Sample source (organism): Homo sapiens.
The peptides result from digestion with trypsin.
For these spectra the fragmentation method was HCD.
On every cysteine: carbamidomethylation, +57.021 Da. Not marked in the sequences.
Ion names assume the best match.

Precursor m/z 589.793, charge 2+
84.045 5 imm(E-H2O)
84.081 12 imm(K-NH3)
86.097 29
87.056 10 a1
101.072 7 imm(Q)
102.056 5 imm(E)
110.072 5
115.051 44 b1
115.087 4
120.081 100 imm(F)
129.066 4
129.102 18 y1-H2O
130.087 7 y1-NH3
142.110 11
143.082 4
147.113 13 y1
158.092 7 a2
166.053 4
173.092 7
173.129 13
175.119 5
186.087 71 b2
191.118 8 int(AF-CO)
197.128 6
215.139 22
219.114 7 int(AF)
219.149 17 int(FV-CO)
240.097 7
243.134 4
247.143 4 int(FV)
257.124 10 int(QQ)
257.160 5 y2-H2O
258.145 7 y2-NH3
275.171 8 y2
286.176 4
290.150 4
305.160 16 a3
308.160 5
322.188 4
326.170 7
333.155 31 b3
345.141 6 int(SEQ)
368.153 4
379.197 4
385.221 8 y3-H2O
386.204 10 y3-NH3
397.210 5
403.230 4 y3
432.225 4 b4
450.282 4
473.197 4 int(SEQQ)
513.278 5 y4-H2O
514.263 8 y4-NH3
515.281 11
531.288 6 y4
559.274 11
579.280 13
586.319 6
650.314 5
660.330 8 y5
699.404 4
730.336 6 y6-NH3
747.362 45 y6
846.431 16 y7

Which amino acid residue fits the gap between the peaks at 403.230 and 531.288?
Gap: 128.058 | Match: glutamine (Q) | Residue mass: 128.059

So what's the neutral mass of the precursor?
1177.571 Da, obtained as 2 × (m/z − 1.00728).

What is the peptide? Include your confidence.
[+43.0058]-AAFVSEQQQK, high

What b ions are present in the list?
b1, b2, b3 and b4.

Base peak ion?
m/z 120.081 is imm(F): the immonium ion of phenylalanine.

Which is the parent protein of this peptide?
Integrin alpha-3 (ITGA3, P26006), residues 629 to 638.